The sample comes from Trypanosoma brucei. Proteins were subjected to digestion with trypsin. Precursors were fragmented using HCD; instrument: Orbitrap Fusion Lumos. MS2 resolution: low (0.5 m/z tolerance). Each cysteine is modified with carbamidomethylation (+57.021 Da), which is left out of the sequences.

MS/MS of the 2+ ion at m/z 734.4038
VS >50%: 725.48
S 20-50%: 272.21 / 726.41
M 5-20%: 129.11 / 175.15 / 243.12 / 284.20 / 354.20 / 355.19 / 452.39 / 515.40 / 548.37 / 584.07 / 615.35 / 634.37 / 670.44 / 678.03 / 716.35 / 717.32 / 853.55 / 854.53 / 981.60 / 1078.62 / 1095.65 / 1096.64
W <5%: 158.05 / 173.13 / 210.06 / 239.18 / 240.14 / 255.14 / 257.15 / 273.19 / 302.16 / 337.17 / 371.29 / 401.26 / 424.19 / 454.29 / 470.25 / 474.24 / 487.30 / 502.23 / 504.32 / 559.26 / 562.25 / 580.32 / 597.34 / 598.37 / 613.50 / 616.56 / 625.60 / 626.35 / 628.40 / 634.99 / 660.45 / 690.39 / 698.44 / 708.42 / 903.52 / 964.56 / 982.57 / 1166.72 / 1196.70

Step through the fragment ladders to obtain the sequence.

Neutral precursor mass: 1466.793 Da, from m/z 734.4038 at charge 2+.

y-ion series, C-terminus onward, starting at 19.018 (water plus a proton):
y1 175.15: +156.13 = R
y2 272.21: +97.06 = P
y3 401.26: +129.05 = E
y4 515.40: +114.14 = N
y5 628.40: +113.00 = L/I
y7 853.55: +225.15 = a gap, perhaps K/Q + P
y8 981.60: +128.05 = K/Q
y9 1095.65: +114.05 = N
y10 1166.72: +71.07 = A
Delta mass, final y ion to intact peptide (MH+): 301.08 = a gap, perhaps D + W

For the b series, read from the N-terminus and start from a proton (1.007):
b 302.16: +301.15 = a gap, perhaps D + W
b 487.30: +185.14 = a gap, perhaps A + N, or G + K/Q
b 615.35: +128.05 = K/Q
b 1196.70: +581.35 = an open gap
From the last b ion to the whole peptide (MH+ - H2O): 253.09 = a gap, perhaps P + R

Partial sequence: [301.15 Da]AN(K/Q)[225.15 Da]LNEPR. I and L are not distinguished.

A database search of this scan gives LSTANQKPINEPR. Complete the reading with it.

301.15 Da is LST, whose residues add up to 301.164.
225.15 Da is KP, whose residues add up to 225.148.
The peptide's calculated mass is 1466.784 Da.

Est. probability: 0.99
Identified fragments: 175.15 y1, 272.21 y2, 401.26 y3, 515.40 y4, 628.40 y5, 853.55 y7, 981.60 y8, 1095.65 y9, 548.37 y9 2+, 1166.72 y10, 584.07 y10 2+, 634.37 y11 2+, 678.03 y12 2+, 302.16 b3, 487.30 b5, 615.35 b6, 1196.70 b11, 158.05 y1-NH3, 255.14 y2-NH3, 708.42 y6-NH3, 964.56 y8-NH3, 1078.62 y9-NH3, 284.20 b3-H2O, 470.25 b5-NH3, 597.34 b6-H2O, 598.37 b6-NH3, 173.13 a2, 854.53 y7 iso1, 982.57 y8 iso1, 1096.64 y9 iso1